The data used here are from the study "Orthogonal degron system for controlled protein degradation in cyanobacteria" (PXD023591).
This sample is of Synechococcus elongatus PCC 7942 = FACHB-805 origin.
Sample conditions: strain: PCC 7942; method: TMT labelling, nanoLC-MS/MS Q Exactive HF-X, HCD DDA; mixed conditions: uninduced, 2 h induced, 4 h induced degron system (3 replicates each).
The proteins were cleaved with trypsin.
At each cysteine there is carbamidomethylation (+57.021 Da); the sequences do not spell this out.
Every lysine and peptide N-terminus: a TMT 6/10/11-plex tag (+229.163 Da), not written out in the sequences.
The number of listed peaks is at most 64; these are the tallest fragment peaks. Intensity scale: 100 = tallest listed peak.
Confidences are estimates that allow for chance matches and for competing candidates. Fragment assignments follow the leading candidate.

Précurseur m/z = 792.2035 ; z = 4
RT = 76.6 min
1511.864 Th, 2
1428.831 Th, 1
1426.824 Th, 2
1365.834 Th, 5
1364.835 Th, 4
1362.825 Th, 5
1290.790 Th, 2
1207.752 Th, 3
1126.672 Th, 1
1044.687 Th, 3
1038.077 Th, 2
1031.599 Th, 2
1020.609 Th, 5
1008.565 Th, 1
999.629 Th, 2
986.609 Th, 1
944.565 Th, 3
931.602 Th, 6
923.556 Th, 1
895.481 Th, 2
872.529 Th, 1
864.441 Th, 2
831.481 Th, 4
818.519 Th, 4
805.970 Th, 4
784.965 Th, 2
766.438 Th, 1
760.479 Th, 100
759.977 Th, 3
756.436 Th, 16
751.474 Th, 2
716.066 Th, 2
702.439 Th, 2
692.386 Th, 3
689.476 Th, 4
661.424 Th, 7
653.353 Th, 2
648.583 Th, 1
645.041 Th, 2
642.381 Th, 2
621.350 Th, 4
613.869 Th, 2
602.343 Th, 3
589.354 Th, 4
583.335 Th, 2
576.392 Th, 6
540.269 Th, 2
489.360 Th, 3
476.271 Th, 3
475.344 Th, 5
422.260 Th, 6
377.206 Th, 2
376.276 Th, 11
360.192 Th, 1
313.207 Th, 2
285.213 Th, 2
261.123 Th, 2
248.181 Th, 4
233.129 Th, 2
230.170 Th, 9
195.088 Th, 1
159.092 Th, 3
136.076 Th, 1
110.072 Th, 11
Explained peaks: {"110.072": "immonium H", "136.076": "immonium Y", "159.092": "immonium W", "195.088": "int. HG", "230.170": "intact tag", "233.129": "int. PY-CO", "261.123": "int. PY", "360.192": "int. PYV", "376.276": "y1", "475.344": "y2", "583.335": "b14+++", "602.343": "b15+++", "613.869": "b9++", "621.350": "b16+++", "642.381": "b10++", "661.424": "y3", "692.386": "b18+++", "716.066": "b19+++", "756.436": "b12++", "805.970": "b13++", "923.556": "y5", "1020.609": "y6", "1038.077": "b18++", "1511.864": "b12"}
Proposed sequence: IIREELTAAGLDVHGGVNAPYVWVK
Conf.: very high, 99%
Mods: only the fixed ones; Monoisotopic mass: 3164.7752 Da; Error: +3.1 ppm; Bond coverage: 13 of 24; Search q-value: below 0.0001; Protein match: LL-diaminopimelate aminotransferase (dapL, Q31PY6); Location: 327-351; Protein's organism: Synechococcus elongatus; Precursor neutral mass: 3164.785 Da; Stretches of unproven order: I1-A9, L11-D12, V17-N18, Y21-V22
Probable second peptide in the scan: M(+15.99)YILEISLK (2+), giving y2 489.360, b2 540.269, y3 576.392, b3 653.353, y4 689.476, b4 766.438, y5 818.519, b5 895.481, y6 931.602, b6 1008.565, y7 1044.687, y8 1207.752